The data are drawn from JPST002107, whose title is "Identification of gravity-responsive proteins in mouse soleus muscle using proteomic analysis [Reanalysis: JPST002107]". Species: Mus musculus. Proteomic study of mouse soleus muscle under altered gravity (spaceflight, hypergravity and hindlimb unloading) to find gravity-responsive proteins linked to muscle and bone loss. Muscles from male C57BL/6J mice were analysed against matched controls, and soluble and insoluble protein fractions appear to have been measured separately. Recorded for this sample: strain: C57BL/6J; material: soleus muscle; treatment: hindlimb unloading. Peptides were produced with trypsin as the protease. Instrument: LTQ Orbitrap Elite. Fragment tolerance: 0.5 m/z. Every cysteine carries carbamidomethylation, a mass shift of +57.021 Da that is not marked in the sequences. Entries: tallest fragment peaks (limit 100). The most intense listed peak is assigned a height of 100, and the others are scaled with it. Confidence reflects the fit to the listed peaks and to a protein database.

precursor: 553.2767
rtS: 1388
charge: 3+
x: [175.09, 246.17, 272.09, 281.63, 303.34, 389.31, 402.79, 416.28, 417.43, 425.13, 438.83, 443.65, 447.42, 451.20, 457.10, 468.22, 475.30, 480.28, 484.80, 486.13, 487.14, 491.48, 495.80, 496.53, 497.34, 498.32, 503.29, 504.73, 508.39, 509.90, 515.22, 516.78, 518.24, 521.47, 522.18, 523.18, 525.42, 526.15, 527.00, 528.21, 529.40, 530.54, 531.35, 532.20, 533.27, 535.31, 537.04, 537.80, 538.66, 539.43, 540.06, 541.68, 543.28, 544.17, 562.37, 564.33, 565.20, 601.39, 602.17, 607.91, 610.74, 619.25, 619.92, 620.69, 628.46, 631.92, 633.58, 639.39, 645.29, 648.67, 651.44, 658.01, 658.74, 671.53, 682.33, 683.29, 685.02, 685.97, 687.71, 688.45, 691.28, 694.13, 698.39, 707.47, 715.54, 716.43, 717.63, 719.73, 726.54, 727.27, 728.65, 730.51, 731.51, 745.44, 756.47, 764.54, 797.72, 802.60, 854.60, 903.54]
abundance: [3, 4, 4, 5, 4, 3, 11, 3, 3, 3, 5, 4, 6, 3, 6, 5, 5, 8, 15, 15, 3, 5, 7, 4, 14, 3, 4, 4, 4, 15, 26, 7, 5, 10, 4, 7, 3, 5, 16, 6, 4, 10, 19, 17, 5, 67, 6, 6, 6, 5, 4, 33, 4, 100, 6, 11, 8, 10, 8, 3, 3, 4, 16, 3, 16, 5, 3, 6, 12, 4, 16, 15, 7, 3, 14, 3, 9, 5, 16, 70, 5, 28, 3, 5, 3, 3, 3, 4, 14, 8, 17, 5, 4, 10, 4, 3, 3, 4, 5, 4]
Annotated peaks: 246.17 [y2 +AR] | 562.37 [y5 +STK] | 691.28 [y6 +E] | 402.79 [y7^2 +L] | 564.33 [y10^2 +HAD] | 628.46 [y11^2 +Q] | 685.02 [y12^2 +I] | 728.65 [y13^2 +S] | 486.13 [y13^3] | 515.22 [y14^3 +S] | 531.35 [b5]
Proposed sequence: DSSIQHADLESTKAR - 0.99
Modifications: none
Theoretical neutral mass: 1656.8067 Da
Error: +0.9 ppm
Share of listed intensity explained: 14%
Cleavages seen: 9 of 14
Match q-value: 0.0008
Measured neutral mass: 1656.808 Da